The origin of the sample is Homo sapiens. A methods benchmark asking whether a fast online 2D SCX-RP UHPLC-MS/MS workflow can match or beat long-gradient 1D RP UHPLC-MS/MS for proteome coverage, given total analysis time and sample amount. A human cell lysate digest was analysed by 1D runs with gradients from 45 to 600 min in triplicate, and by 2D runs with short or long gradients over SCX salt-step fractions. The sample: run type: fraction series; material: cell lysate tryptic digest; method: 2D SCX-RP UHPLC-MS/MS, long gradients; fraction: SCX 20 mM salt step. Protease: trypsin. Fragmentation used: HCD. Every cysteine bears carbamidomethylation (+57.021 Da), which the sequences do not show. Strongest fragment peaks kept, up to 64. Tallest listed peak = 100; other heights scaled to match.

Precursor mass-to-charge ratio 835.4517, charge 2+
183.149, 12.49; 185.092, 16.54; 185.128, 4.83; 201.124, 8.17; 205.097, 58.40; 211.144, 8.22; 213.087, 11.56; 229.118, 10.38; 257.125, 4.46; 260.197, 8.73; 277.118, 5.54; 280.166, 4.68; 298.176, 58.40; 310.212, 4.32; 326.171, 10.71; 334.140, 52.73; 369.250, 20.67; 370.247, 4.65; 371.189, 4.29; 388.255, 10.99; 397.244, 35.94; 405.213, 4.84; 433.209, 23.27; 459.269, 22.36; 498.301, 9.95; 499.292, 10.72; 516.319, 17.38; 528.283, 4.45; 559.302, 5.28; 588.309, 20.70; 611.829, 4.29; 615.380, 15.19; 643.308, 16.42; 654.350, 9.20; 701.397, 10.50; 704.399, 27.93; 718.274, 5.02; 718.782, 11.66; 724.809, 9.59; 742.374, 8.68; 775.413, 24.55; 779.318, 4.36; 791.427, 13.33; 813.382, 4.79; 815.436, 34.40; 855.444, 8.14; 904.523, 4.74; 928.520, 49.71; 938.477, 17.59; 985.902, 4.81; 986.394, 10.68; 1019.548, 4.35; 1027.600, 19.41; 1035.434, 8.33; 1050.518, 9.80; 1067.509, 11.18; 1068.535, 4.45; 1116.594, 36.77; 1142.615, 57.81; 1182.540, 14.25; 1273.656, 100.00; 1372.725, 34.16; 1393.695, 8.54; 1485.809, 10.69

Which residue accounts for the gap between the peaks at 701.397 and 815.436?
Subtraction gives 114.039, which matches the residue mass of asparagine (N) (114.043).

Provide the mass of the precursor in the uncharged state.
First m/z − 1.00728, then × 2: 1668.889 Da.

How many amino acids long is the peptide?
15 residues long.

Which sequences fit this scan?
SPLVMDVLNIQ[Deamidated]GVQR 0.98

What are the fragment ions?
1273.656 (y11) | 298.176 (b3) | 1142.615 (y10) | 928.520 (y8) | 397.244 (b4) | 815.436 (y7) | 1372.725 (y12) | 459.269 (y4) | 588.309 (y5) | 369.250 (a4) | 185.092 (b2) | 643.308 (b6) | 183.149 (internal-PL-CO) | 1485.809 (y13) | 701.397 (y6) | 742.374 (b7) | 211.144 (internal-PL) | 280.166 (b3-H2O) | 528.283 (b5) | 310.212 (internal-PLV)

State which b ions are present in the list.
b2, b3, b4, b5, b6 and b7.

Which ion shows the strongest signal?
Assignment for m/z 1273.656: y11, i.e. the last 11 residues (MDVLNIQGVQR), charge 1+.

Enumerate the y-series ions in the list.
y4, y5, y6, y7, y8, y10, y11, y12 and y13.